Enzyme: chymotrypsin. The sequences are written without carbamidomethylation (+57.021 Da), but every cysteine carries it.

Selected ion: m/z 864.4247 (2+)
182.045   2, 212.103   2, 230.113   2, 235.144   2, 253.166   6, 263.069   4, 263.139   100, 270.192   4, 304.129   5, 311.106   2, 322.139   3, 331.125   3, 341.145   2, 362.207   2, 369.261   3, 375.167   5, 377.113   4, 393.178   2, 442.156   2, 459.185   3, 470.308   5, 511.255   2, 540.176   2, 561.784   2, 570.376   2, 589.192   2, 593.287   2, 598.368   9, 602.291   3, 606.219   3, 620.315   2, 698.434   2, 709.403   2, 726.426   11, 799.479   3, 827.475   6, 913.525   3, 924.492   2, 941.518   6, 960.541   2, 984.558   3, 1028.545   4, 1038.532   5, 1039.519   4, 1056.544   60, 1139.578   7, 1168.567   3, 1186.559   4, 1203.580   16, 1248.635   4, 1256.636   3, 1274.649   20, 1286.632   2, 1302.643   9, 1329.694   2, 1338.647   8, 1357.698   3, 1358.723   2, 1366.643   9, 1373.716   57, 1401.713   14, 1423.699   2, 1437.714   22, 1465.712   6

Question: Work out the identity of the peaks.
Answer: y(2) +PF at 263.14 | y(3) +V at 362.21 | b(2) +IR at 270.19 | b(3) +V at 369.26 | b(4) +T at 470.31 | b(5) +Q at 598.37 | b(6) +Q at 726.43 | b(7) +T at 827.48 | b(8) +N at 941.52 | b(9) +D at 1056.54 | b(10) +M[Oxidation] at 1203.58 | b(10)^2+ at 602.29 | b(11) +Y at 1366.64 | b(12) +V at 1465.71 | b(2)-NH3 at 253.17 | b(6)-NH3 at 709.40 | b(8)-NH3 at 924.49 | b(9)-H2O at 1038.53 | b(9)-NH3 at 1039.52 | b(10)-CH4SO at 1139.58 | b(10)-NH3 at 1186.56 | b(10)-H2O^2+ at 593.29 | b(11)-CH4SO at 1302.64 | b(12)-CH4SO at 1401.71 | a(5) at 570.38 | a(6) at 698.43 | a(7) at 799.48 | a(8) at 913.53 | a(9) at 1028.55 | a(11) at 1338.65 | a(12) at 1437.71 | int TQ-H2O at 212.10 | int TQ at 230.11 | int DM[Oxidation] at 263.07 | int M[Oxidation]Y at 311.11 | int TND at 331.13 | int NDM[Oxidation] at 377.11 | int QTND at 459.19 | int NDM[Oxidation]Y at 540.18

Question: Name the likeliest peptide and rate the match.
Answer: IRVTQQTNDM[Oxidation]YVPF
Match confidence: very high
Other candidates: nothing close

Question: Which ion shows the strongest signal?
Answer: It is y(2) at m/z 263.139: the last 2 residues (PF), charge 1+.

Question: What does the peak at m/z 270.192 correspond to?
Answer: The signal at m/z 270.192 is annotated b(2): the first 2 residues (IR), charge 1+.